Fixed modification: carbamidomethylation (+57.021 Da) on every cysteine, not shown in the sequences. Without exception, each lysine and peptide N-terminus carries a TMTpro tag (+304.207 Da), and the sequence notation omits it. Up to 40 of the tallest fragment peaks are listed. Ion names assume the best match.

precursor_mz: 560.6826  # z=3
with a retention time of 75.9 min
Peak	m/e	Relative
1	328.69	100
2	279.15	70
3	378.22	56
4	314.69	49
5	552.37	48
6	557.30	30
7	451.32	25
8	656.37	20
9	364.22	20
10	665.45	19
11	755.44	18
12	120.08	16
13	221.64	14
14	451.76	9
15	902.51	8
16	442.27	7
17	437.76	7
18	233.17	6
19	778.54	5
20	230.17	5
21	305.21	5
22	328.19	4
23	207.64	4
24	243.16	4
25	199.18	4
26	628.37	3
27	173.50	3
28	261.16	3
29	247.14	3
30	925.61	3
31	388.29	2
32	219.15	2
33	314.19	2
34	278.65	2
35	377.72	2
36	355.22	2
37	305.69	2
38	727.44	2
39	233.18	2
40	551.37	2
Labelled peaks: imm F = 120.08; internal-VF-CO = 219.15; b1²⁺ = 221.64; internal-FL-CO = 233.17; internal-VF = 247.14; internal-FL = 261.16; b2²⁺ = 279.15; whole tag = 305.21; b3²⁺ = 328.69; b4²⁺ = 378.22; b1 = 442.27; y1 = 451.32; b5²⁺ = 451.76; y2 = 552.37; b2 = 557.30; a3 = 628.37; b3 = 656.37; y3 = 665.45; a4 = 727.44; b4 = 755.44; y4 = 778.54; b5 = 902.51; y5 = 925.61
Proposed sequence: HDVVFLITK (high)
Mods: only the fixed ones; Calculated monoisotopic mass: 1679.0267 Da; Bond coverage: 8 of 8; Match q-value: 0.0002; Taxon: Rattus norvegicus; Residues the ladder does not order: none

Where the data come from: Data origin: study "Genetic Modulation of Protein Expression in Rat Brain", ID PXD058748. Species: Rattus norvegicus. The sample: material: whole brain. Enzymatic digestion was performed using trypsin. Mass spectrometer Orbitrap Fusion, fragmentation HCD.